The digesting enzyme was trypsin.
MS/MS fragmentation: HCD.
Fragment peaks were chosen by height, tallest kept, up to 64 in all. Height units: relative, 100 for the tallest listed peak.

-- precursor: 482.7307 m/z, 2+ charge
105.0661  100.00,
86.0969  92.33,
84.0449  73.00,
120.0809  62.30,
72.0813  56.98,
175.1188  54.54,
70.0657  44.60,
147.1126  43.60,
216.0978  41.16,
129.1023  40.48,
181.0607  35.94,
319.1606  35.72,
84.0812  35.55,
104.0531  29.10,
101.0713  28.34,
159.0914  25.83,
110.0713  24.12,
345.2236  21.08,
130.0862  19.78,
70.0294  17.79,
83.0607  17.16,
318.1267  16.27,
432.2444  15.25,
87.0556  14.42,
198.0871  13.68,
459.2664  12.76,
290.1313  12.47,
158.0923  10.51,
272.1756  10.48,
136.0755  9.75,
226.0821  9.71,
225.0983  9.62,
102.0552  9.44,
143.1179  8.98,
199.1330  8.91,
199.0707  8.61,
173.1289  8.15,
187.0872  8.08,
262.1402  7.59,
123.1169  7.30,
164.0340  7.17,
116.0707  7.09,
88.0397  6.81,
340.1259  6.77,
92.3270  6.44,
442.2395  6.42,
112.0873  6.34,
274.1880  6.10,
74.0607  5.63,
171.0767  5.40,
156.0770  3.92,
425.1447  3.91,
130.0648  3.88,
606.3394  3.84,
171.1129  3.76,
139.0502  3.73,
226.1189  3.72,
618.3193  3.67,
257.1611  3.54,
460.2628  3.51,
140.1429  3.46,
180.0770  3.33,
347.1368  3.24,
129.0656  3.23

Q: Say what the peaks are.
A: 147.1126: y1, 262.1402: y2, 319.1606: y3, 432.2444: y4, 618.3193: y5, 216.0978: b2, 347.1368: b3, 129.1023: y1-H2O, 130.0862: y1-NH3, 198.0871: b2-H2O, 199.0707: b2-NH3, 84.0449: imm(Q-NH3), 84.0812: imm(K-NH3), 86.0969: imm(L/I), 88.0397: imm(D), 101.0713: imm(Q), 104.0531: imm(M), 159.0914: imm(W)

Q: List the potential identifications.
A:
- SQMWIGDK (almost certain, 99%)

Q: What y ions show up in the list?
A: y1, y2, y3, y4 and y5.

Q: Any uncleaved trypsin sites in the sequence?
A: None present.